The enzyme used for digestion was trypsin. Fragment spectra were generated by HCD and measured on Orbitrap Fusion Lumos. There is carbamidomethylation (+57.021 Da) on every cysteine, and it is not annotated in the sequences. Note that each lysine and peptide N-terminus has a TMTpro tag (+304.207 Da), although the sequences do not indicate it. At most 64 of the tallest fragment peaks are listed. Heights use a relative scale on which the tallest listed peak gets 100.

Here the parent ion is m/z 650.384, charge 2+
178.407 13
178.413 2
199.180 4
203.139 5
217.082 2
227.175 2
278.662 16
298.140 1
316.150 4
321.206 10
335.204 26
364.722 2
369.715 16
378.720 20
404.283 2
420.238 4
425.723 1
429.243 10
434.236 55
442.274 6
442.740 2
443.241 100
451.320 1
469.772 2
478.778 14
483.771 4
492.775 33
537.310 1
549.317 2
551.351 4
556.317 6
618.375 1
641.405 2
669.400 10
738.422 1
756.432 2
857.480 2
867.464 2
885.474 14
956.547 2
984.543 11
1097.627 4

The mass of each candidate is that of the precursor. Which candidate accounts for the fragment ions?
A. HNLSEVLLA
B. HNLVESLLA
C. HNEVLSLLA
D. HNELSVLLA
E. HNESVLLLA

A, HNLSEVLLA.

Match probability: 0.99
Identified fragments: 199.180 int LL-CO, 203.139 y2, 217.082 int SE, 227.175 int LL, 298.140 int SEV-H2O, 316.150 int SEV, 369.715 b4-H2O²⁺, 378.720 b4²⁺, 434.236 b5-H2O²⁺, 442.274 b1, 443.241 b5²⁺, 483.771 b6-H2O²⁺, 492.775 b6²⁺, 549.317 b7²⁺, 556.317 b2, 641.405 a3, 669.400 b3, 738.422 b4-H2O, 756.432 b4, 857.480 a5, 867.464 b5-H2O, 885.474 b5, 956.547 a6, 984.543 b6, 1097.627 b7